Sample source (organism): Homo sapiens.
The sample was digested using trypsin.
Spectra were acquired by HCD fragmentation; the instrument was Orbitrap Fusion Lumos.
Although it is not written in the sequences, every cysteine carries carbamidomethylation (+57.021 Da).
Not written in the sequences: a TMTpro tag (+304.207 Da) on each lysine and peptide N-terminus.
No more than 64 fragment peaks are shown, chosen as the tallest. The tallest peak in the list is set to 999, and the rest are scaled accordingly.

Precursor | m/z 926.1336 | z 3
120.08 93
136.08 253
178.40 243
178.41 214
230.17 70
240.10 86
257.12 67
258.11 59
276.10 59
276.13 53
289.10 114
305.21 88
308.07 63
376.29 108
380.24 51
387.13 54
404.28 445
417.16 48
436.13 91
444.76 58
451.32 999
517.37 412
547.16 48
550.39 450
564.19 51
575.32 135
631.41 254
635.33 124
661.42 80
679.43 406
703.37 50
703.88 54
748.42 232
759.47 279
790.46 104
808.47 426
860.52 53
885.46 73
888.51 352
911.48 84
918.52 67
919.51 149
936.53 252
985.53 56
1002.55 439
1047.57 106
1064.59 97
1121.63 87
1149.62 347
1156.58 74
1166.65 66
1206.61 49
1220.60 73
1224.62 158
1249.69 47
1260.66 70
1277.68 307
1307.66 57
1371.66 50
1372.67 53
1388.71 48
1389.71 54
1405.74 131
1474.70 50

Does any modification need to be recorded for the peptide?
Yes, the peptide bears oxidation on M10.

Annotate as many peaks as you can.
- 451.32: y1
- 550.39: y2
- 404.28: b1
- 1002.55: b6
- 808.47: y4
- 517.37: b2
- 679.43: y3
- 888.51: b5
- 1149.62: b7
- 1277.68: b8
- 759.47: b4
- 631.41: b3
- 936.53: y5
- 1224.62: y7
- 919.51: y5-17
- 1405.74: b9
- 289.10: internal CQ
- 376.29: a1
- 1047.57: y6-17
- 790.46: y4-18
- 1064.59: y6
- 120.08: F immonium
- 436.13: internal QM(+15.99)C
- 305.21: intact tag
- 1121.63: a7
- 240.10: internal QE-18
- 661.42: y3-18
- 1260.66: b8-17
- 257.12: internal QQ
- 918.52: y5-18
- 308.07: internal M(+15.99)C
- 276.10: internal QM(+15.99)
- 258.11: internal QE
- 1307.66: y8-64
- 985.53: b6-17
- 1389.71: b9-17 M+1
- 1372.67: y8 M+1
- 276.13: internal FQ
- 860.52: a5
- 564.19: internal QQM(+15.99)C
- 1371.66: y8
- 1206.61: y7-18
- 1388.71: b9-17
- 417.16: internal CQQ
- 1249.69: a8

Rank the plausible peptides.
VINQENFQQM(+15.99)CQQEEVK - near certain, 99%

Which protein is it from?
Exportin-4 (XPO4, Q9C0E2), residues 786 to 802.

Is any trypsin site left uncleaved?
None were missed.

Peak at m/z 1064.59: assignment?
m/z 1064.59 is labelled y6, which refers to the last 6 residues (QQEEVK), charge 1+.

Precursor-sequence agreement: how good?
Expected m/z 926.1345; deviation -1.0 ppm.